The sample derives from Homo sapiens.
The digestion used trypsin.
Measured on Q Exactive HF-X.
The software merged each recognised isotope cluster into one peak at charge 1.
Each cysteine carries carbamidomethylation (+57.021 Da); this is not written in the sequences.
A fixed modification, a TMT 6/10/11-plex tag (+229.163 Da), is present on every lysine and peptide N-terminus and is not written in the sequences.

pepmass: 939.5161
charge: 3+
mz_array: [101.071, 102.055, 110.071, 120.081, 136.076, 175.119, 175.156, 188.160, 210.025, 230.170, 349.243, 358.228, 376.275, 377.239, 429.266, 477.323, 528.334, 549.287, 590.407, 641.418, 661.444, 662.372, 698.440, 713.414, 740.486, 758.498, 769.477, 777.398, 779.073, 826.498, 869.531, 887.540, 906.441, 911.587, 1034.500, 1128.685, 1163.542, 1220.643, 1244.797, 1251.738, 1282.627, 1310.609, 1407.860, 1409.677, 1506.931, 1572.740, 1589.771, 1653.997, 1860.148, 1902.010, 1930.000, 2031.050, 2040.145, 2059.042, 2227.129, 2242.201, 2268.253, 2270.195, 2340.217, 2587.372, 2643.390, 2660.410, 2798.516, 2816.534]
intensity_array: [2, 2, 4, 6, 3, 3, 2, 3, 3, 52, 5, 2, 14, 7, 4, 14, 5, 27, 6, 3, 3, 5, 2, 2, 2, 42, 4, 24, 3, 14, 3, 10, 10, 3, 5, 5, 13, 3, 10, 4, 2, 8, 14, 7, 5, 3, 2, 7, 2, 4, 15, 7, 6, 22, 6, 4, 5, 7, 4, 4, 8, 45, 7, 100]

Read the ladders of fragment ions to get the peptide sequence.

The precursor ion (m/z 939.5161, charge 3+) has a neutral mass of 2815.526 Da.

Series: y; read from: C-terminus; start: water plus a proton (19.018):
y1 376.275: +357.257 = K(+229.16)
y2 477.323: +101.048 = T
y3 590.407: +113.084 = L/I
y4 661.444: +71.037 = A
y5 758.498: +97.054 = P
y6 887.540: +129.042 = E
y7 1244.797: +357.257 = K(+229.16)
y8 1407.860: +163.063 = Y
y9 1506.931: +99.071 = V
y10 1653.997: +147.066 = F
y(n) 2040.145: +386.148 = an unassigned stretch
y(n) 2268.253: +228.108 = a gap (could be D + L/I, or E + V, or M + P, in either order)
Taking the last y ion from MH+ leaves 548.28 = an unassigned stretch

b-ion series, N-terminus onward, starting at 1.007 (a proton):
b1 377.239: +376.232 = F with the terminal +229.16
b3 549.287: +172.048 = a gap (could be D + G, in either order)
b4 662.372: +113.085 = L/I
b5 777.398: +115.026 = D
b6 906.441: +129.043 = E
b7 1034.500: +128.059 = Q
b8 1163.542: +129.042 = E
b9 1310.609: +147.067 = F
b10 1409.677: +99.068 = V
b11 1572.740: +163.063 = Y
b12 1930.000: +357.260 = K(+229.16)
b13 2059.042: +129.042 = E
b15 2227.129: +168.087 = a gap (could be A + P, in either order)
b16 2340.217: +113.088 = L/I
The whole peptide (MH+ - H2O) lies 458.31 above the last b ion, matching a gap (could be K(+229.16) + T, in either order)

Result: F[gap 172.048]LDEQEFVYKEPALTK, incomplete where a mass is shown. L is written for L/I.

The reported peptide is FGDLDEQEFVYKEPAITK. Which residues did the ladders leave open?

172.048: GD, 172.048 by calculation
Total: 2815.525 Da calculated, 2815.526 Da from the precursor.

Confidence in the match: very high, 99%
Peak identities: 2816.534 parent, 230.170 intact tag, 758.498 y5, 549.287 b3, 777.398 b5, 2059.042 b13, 1930.000 b12, 376.275 y1, 477.323 y2, 1407.860 y8, 1163.542 b8, 887.540 y6, 906.441 b6, 1244.797 y7, 1310.609 b9, 377.239 b1, 2031.050 a13, 1409.677 b10, 1653.997 y10, 2227.129 b15, 120.081 imm F, 2040.145 y13, 590.407 y3, 2268.253 y15, 662.372 b4, 1034.500 b7, 1506.931 y9, 349.243 a1, 2340.217 b16, 1902.010 a12, 869.531 y6-H2O, 1572.740 b11, 661.444 y4, 136.076 imm Y, 101.071 imm Q, 740.486 y5-H2O, 102.055 imm E